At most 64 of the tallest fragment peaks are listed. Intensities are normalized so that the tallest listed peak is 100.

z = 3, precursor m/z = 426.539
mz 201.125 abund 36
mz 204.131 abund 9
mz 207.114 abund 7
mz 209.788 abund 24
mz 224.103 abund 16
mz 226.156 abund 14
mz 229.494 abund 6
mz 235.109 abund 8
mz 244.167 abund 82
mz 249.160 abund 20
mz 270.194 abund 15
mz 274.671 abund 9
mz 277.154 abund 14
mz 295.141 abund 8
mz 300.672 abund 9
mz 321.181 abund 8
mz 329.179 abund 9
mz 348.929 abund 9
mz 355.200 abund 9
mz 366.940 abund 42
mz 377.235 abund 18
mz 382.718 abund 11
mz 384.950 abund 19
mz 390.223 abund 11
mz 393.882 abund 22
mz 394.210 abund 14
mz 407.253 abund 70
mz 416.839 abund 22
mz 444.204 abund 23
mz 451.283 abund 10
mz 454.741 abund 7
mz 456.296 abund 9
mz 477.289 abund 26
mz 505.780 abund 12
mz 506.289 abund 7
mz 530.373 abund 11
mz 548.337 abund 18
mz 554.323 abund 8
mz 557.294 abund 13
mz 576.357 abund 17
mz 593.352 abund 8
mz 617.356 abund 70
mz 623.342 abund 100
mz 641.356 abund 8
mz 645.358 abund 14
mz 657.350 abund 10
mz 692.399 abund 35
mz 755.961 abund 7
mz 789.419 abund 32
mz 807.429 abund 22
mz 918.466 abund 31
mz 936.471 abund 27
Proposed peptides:
* RIHFS(ph)PSEPK (65%)
* RIHFSPS(ph)EPK (30%)
Same sequence; the site is what is uncertain.
From protein: Abnormal spindle-like microcephaly-associated protein (ASPM, Q8IZT6) | Location: 601-610 | Neutral mass: 1276.595 Da
Assignments for the first candidate: b5-H3PO4 at 623.342, y2 at 244.167, b3 at 407.253, b8-H3PO4 at 936.471, b7-H2O++ at 444.204, precursor-H3PO4+++ at 393.882, b7-H3PO4 at 807.429, b2 at 270.194, y2-H2O at 226.156, y5 at 557.294, b3-NH3 at 390.223, b3++ at 204.131, y3-H2O at 355.200, b4 at 554.323

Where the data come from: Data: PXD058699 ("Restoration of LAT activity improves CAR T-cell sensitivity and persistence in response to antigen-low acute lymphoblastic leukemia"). Taxonomy: Homo sapiens. Peptides were generated by digestion with trypsin. Instrument of acquisition: Q Exactive HF-X. Peaks come from MaxQuant's processed lists, in which most multiply charged fragments are given as 1+.